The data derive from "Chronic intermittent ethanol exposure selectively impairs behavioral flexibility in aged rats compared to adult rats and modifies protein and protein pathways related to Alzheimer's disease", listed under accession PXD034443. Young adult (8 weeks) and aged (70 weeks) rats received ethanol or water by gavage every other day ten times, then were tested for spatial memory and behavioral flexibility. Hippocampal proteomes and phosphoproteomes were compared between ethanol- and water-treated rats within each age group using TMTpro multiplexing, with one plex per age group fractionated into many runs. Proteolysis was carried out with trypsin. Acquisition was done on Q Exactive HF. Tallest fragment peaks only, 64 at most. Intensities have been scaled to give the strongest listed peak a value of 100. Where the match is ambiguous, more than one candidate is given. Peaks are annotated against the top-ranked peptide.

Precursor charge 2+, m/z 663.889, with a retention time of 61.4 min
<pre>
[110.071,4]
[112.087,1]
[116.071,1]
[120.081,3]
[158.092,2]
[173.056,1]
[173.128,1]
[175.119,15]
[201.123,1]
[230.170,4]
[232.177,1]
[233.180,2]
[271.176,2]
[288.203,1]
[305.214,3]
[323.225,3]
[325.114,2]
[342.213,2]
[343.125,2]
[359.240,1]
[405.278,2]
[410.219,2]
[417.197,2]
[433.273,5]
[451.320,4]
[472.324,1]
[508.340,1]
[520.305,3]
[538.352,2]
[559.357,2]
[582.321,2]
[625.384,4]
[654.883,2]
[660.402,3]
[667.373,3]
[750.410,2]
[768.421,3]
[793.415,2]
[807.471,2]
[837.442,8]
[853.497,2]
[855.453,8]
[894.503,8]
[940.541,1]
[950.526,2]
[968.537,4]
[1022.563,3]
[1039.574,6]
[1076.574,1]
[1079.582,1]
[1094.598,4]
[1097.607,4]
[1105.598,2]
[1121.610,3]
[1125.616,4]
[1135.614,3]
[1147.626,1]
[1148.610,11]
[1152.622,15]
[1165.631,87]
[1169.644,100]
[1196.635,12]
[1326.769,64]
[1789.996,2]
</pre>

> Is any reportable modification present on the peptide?
Yes, it carries a TMTpro tag on the N-terminus.

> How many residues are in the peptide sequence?
Residue count: 9.

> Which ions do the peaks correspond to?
[(175.119, "y1"), (288.203, "y2"), (359.240, "y3"), (472.324, "y4"), (559.357, "y5"), (660.402, "y6"), (807.471, "y7"), (894.503, "y8"), (433.273, "b1"), (520.305, "b2"), (667.373, "b3"), (768.421, "b4"), (855.453, "b5"), (968.537, "b6"), (1039.574, "b7"), (158.092, "y1-NH3"), (271.176, "y2-NH3"), (342.213, "y3-NH3"), (750.410, "b4-H2O"), (837.442, "b5-H2O"), (950.526, "b6-H2O"), (405.278, "a1"), (940.541, "a6"), (654.883, "p-H2O++"), (1326.769, "p"), (112.087, "imm(R-NH3)"), (120.081, "imm(F)"), (305.214, "tag ion")]

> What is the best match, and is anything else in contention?
#1 (+304.21)-QSFTSLALR [firm]

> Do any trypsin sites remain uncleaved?
Zero missed sites.

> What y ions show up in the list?
y1, y2, y3, y4, y5, y6, y7 and y8.

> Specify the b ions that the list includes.
b1, b2, b3, b4, b5, b6 and b7.